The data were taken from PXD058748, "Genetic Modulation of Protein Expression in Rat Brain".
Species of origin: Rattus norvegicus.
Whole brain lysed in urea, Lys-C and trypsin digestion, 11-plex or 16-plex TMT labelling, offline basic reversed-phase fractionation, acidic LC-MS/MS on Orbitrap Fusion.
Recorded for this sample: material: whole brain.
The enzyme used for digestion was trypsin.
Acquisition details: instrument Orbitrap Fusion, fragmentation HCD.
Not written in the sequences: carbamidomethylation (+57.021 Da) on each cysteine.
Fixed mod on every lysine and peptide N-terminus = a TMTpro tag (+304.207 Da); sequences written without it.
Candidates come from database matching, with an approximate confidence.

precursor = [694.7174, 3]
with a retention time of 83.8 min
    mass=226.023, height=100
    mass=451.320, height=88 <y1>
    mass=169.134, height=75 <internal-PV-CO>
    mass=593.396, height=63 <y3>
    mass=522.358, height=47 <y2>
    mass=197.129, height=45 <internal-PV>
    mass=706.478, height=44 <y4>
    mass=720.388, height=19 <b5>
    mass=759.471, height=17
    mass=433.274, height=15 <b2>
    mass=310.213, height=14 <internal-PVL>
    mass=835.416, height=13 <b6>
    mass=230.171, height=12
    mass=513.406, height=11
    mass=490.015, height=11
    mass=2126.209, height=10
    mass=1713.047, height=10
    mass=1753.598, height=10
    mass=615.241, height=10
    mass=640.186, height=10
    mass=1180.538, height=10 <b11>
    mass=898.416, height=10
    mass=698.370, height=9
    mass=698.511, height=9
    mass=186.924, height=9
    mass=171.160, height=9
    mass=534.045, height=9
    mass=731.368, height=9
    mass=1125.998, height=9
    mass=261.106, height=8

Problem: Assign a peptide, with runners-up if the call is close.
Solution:
#1 GATADDSGGGSPVLAAK - confident

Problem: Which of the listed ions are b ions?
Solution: b2, b5, b6 and b11.